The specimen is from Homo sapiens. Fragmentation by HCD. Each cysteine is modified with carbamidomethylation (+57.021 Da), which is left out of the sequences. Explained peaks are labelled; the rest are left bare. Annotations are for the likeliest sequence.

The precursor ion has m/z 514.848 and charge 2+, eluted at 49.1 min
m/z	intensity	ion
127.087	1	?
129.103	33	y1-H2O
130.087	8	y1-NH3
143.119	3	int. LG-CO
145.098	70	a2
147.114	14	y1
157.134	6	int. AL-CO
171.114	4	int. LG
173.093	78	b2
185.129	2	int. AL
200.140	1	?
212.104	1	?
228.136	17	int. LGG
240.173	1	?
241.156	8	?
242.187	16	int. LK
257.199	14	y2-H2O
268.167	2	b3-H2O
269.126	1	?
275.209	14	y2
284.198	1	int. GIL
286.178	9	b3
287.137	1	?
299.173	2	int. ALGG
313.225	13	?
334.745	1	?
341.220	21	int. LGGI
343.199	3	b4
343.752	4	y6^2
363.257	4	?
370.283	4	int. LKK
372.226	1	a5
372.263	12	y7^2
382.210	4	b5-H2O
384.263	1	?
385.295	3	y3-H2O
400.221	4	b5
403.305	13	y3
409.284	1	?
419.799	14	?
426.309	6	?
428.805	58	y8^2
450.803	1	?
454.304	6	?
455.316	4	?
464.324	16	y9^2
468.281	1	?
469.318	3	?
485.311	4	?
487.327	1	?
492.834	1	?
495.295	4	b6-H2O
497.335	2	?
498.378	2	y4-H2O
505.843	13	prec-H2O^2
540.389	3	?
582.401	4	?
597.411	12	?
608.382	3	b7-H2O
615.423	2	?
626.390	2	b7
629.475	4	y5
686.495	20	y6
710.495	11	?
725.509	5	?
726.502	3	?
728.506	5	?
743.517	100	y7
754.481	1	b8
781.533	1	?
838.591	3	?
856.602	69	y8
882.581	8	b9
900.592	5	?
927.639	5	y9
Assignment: TALGGILKKK
Certainty: 0.99
PTMs: none
Bonds covered: 8 of 9
Order taken from the database: none